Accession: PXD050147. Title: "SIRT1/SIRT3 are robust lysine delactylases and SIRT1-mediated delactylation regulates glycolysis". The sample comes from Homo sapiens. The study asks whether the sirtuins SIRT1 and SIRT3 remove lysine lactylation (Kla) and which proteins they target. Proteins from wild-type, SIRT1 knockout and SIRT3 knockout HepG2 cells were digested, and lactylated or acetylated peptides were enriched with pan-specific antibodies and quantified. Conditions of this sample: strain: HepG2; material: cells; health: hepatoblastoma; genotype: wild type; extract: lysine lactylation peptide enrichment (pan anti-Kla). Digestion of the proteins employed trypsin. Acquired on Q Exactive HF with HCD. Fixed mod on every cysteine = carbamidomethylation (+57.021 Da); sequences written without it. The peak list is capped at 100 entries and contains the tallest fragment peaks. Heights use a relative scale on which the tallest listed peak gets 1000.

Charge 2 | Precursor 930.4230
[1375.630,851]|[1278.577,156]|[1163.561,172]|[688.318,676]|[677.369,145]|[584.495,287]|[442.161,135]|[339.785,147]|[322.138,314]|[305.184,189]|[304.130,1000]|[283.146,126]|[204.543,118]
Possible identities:
  SSFYPDGGDQETAK[Lactyl]TGK (0.40)
Ion assignments: {"y3": 305.18, "y11": 1163.56, "y12": 1278.58, "y13": 1375.63, "y13++": 688.32, "b3": 322.14, "b3-H2O": 304.13}